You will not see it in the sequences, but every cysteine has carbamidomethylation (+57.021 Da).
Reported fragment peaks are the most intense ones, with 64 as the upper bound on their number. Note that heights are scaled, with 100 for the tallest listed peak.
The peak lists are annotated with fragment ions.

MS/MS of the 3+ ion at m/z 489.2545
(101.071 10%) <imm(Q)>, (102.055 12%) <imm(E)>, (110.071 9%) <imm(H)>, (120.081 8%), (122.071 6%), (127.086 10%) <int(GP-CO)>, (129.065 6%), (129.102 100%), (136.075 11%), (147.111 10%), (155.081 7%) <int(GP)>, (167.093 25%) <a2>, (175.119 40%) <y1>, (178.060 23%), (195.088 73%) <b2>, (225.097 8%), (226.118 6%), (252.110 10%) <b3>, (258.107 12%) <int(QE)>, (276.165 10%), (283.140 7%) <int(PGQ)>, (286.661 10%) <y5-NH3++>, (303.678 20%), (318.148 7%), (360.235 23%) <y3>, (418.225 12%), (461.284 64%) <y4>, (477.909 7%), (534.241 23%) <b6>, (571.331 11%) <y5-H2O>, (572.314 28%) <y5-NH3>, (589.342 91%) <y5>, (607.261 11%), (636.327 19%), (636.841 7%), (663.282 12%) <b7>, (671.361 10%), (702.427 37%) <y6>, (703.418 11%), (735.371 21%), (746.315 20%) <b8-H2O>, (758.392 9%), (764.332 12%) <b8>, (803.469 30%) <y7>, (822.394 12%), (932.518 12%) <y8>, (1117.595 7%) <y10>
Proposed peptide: GHGPGQETLQTGKR
Assignment confidence: 99%
Close rivals: none found
Mods: none | Elemental formula: C60H100N22O21 | Precursor error: -1.1 ppm | Precursor neutral mass: 1464.742 Da

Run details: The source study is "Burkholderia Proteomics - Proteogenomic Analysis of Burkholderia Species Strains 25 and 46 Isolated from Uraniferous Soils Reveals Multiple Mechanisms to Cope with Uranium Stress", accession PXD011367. The sample material stems from Burkholderia sp. H5.7(2011). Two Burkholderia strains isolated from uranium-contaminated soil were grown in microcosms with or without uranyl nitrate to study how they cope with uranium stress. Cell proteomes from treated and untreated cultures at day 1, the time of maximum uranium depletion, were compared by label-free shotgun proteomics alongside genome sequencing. Recorded for this sample: strain: SRS-46; genome: SAMN08567954; material: cells; treatment: uranyl nitrate; dose: 1000 µM uranium; time: 1 day; medium: 4 M medium with 0.04% yeast extract. Digestion protease: trypsin. Instrument of acquisition: Q Exactive.